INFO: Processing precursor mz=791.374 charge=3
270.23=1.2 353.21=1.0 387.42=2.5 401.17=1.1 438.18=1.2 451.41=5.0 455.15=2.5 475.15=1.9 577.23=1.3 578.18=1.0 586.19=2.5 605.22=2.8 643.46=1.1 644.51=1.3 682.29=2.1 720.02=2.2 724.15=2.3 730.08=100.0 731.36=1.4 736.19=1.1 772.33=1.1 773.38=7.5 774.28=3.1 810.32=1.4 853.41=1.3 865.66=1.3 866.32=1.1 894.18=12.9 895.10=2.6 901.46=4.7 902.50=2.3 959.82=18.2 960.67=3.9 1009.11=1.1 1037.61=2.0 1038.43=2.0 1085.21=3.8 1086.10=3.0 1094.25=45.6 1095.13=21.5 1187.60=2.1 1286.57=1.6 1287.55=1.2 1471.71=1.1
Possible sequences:
* GQP[Oxidation]GVMGFP[Oxidation]GPKGNDGAP[Oxidation]GKNGER | 0.35
* something unlisted | 0.65
Observed mass: 2371.100 Da
Marked peaks: 387.42 -> y7 2+, 451.41 -> y9 2+, 455.15 -> b5, 586.19 -> b6, 730.08 -> y22 3+, 894.18 -> y18 2+, 901.46 -> y9, 902.50 -> y9 isotope, 959.82 -> y19 2+, 1037.61 -> y21 2+, 1085.21 -> y22-H2O 2+, 1094.25 -> y22 2+, 1187.60 -> y12, 1471.71 -> b15

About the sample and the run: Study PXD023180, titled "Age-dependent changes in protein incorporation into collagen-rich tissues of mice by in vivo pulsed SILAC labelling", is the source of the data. Organism of origin: Mus musculus. The sample: treatment: pulsed SILAC heavy lysine diet. Digestion of the proteins employed trypsin. Ions fragmented via CID. Fragment masses are of low resolution, good to about 0.5 m/z.